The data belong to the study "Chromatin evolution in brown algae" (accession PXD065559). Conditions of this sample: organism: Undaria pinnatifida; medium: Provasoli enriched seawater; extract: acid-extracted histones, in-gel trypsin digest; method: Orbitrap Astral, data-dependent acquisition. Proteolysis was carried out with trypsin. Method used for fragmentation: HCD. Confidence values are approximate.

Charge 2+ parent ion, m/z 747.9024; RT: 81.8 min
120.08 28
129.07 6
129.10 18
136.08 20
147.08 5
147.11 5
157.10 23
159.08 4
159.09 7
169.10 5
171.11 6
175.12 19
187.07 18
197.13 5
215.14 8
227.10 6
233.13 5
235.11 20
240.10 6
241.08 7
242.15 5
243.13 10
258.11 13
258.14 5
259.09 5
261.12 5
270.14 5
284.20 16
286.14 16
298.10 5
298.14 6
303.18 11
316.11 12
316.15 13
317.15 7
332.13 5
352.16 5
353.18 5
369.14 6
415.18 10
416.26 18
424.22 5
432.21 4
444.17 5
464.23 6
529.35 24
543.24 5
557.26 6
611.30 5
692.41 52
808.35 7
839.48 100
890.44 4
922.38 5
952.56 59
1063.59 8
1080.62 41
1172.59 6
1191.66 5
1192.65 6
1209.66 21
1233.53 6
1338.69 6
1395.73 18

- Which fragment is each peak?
  y1	175.12
y2	303.18
y3	416.26
y4	529.35
y5	692.41
y6	839.48
y7	952.56
y8	1080.62
y9	1209.66
y11	1395.73
b2	157.10
b3	286.14
b4	415.18
b5	543.24
y8-NH3	1063.59
y9-H2O	1191.66
a2	129.10
a3	258.14
int GE-CO	159.08
int GE	187.07
int EQ-H2O	240.10
int EE-H2O	241.08
int QL	242.15
int EQ	258.11
int EE	259.09
int LFY	424.22
int GEEQ	444.17
imm. F	120.08
imm. Y	136.08
y9-H2O 13C	1192.65

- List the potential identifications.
  VGEEQLFYLLQR (confident)